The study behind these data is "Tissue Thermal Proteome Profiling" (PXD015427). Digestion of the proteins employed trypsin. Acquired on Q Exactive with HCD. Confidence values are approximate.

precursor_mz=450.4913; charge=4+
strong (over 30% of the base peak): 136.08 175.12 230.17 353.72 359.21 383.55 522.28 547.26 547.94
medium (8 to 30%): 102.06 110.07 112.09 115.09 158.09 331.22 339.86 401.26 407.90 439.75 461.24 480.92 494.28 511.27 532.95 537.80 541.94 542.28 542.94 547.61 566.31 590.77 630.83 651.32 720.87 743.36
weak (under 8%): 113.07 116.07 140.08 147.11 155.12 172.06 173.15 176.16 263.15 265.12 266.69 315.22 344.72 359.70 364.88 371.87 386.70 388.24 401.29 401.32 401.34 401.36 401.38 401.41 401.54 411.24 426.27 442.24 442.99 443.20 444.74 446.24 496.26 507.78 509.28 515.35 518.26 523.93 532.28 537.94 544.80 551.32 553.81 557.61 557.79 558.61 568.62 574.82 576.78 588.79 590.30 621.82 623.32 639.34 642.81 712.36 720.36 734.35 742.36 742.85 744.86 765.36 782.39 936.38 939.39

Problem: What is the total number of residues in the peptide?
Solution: It contains 12 residues.

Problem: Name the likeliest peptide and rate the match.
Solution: [TMT6plex]-EYEGGRGDSSK[TMT6plex]R (almost certain)

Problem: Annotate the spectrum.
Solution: 102.06 (E immonium), 112.09 (R-NH3 immonium), 136.08 (Y immonium), 158.09 (y1-NH3), 175.12 (y1), 230.17 (intact tag), 266.69 (y2(2+)), 331.22 (a1), 344.72 (y4-H2O(2+)), 353.72 (y4(2+)), 359.21 (b1), 383.55 (y9(3+)), 411.24 (y5(2+)), 439.75 (y6(2+)), 461.24 (b6(2+)), 480.92 (y11(3+)), 494.28 (a2), 509.28 (y7-NH3(2+)), 515.35 (y2-NH3), 522.28 (b2), 537.80 (y8-NH3(2+)), 542.28 (b11(3+)), 547.26 (b8(2+)), 566.31 (y9-NH3(2+)), 574.82 (y9(2+)), 590.77 (b9(2+)), 623.32 (a3), 630.83 (y10-NH3(2+)), 639.34 (y10(2+)), 651.32 (b3), 712.36 (y11-NH3(2+)), 720.87 (y11(2+)), 765.36 (b5)

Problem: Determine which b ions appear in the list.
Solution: b1, b2, b3, b5, b6, b8, b9 and b11.